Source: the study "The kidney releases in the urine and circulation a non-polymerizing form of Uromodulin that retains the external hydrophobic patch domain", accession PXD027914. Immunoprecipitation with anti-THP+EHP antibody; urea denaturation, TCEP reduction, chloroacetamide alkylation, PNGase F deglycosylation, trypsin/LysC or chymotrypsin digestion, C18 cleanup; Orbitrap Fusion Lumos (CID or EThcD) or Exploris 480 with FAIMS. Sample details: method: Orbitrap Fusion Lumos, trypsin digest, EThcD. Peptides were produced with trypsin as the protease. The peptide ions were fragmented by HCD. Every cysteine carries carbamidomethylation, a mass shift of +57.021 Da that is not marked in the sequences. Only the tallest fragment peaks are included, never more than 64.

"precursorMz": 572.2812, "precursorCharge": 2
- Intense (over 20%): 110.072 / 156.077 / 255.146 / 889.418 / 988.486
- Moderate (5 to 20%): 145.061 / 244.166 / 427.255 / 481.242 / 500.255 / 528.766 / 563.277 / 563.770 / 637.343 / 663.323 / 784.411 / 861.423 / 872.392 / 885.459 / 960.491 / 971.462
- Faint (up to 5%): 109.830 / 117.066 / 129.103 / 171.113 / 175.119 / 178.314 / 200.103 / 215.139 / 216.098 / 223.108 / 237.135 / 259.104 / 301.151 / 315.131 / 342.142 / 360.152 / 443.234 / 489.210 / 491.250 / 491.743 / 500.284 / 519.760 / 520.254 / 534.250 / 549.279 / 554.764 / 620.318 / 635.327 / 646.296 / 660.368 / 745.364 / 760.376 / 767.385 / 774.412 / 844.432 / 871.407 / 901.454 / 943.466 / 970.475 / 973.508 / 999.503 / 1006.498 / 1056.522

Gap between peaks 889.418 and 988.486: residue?
The gap amounts to 99.068; the matching residue is valine (V) at residue mass 99.068.

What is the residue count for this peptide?
10 residues.

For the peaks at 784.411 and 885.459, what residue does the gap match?
Here the gap is 101.048, a match for threonine (T) with its residue mass of 101.048.

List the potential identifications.
1) SGNTFRPEVH - confident

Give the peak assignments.
156.077 y1
889.418 b8
988.486 b9
255.146 y2
110.072 Imm-H
784.411 y6
563.770 precursor-17^2
960.491 a9
885.459 y7
563.277 precursor-18^2
663.323 b6
500.255 y8^2
481.242 y4
528.766 y9^2
637.343 y5
861.423 a8
971.462 b9-17
872.392 b8-17
145.061 b2
259.104 b3
999.503 y8
360.152 b4
237.135 y2-18
443.234 y7^2
970.475 b9-18
491.743 y8-17^2
871.407 b8-18
342.142 b4-18
491.250 y8-18^2
760.376 b7
620.318 y5-17
117.066 a2
1056.522 y9
520.254 y9-17^2
635.327 a6
216.098 int. NT
519.760 y9-18^2
767.385 y6-17
646.296 b6-17
489.210 b5-18

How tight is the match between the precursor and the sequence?
By calculation the m/z is 572.2807, which means an error of +0.9 ppm.

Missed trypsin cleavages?
Zero missed sites.